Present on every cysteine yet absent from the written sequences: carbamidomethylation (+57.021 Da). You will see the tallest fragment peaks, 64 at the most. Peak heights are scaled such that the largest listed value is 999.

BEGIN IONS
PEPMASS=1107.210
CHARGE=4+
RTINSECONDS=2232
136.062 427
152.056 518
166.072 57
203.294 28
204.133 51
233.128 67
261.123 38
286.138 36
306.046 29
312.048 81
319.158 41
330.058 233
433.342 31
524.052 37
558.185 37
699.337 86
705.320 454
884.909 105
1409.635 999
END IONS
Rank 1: IGDTCDNNQDIDEDGHQNNLDNCPYVPNANQADHDKDGK (confidence 60%)
What each peak is: 204.133: y2 | 233.128: int(PY-CO) | 261.123: int(PY) | 286.138: b3 | 319.158: y3 | 699.337: y6 | 705.320: y13++ | 884.909: y16++ | 1409.635: y13

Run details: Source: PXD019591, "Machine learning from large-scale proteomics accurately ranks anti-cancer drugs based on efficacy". Sample origin: Homo sapiens. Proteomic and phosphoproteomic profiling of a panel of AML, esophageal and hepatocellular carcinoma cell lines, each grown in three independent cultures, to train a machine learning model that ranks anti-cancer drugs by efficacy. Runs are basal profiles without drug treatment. The protease used was trypsin. Instrument of acquisition: Q Exactive Plus.